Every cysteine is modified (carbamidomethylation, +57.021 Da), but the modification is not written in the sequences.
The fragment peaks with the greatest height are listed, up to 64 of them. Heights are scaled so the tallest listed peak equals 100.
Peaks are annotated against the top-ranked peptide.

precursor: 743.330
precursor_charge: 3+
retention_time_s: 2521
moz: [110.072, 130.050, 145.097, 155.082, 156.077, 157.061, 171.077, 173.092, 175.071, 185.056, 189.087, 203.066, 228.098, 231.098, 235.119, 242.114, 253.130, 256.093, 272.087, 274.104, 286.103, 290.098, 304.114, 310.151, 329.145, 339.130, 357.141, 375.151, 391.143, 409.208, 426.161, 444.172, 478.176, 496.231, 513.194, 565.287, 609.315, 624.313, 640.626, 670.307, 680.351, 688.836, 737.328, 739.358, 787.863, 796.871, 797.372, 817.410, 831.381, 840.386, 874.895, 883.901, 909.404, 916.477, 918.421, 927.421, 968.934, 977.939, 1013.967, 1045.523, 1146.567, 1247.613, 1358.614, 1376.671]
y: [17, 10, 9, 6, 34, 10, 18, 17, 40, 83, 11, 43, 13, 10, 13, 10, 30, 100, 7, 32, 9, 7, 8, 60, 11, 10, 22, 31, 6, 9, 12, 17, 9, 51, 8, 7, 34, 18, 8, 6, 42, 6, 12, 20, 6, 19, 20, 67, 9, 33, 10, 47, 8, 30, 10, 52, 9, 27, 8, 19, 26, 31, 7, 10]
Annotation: y1 = 156.077 | y2 = 253.130 | y3 = 310.151 | y4 = 496.231 | y5 = 609.315 | y6 = 680.351 | y7 = 817.410 | y7²⁺ = 409.208 | y8 = 916.477 | y9 = 1045.523 | y10 = 1146.567 | y11 = 1247.613 | y11²⁺ = 624.313 | y12 = 1376.671 | y12²⁺ = 688.836 | y13²⁺ = 739.358 | y14²⁺ = 796.871 | y15²⁺ = 840.386 | y16²⁺ = 883.901 | y17²⁺ = 927.421 | y18²⁺ = 977.939 | b2 = 203.066 | b3 = 274.104 | b4 = 375.151 | y2-H2O = 235.119 | y14-H2O²⁺ = 787.863 | y15-H2O²⁺ = 831.381 | y16-H2O²⁺ = 874.895 | y17-H2O²⁺ = 918.421 | y18-H2O²⁺ = 968.934 | b2-H2O = 185.056 | b3-H2O = 256.093 | b4-H2O = 357.141 | b5-H2O = 444.172 | a2 = 175.071 | parent-H2O³⁺ = 737.328 | internal AT-CO = 145.097 | internal GP = 155.082 | internal TS-H2O = 171.077 | internal AT = 173.092 | internal TS = 189.087 | internal TE = 231.098 | internal SSD-H2O = 272.087 | internal SDT-H2O = 286.103 | internal SSD = 290.098 | internal SDT = 304.114 | internal SSDT = 391.143 | immonium H = 110.072 | y14²⁺+i = 797.372
Peptide matches:
- DSATSSSDTETTEVHALWGPH | 99%
Matched intensity: 90%
Taxon: Homo sapiens
Measured neutral mass: 2226.968 Da
Residues whose order the peaks leave open: D1-S2

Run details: organism=Homo sapiens. Ion dissociation was performed by HCD.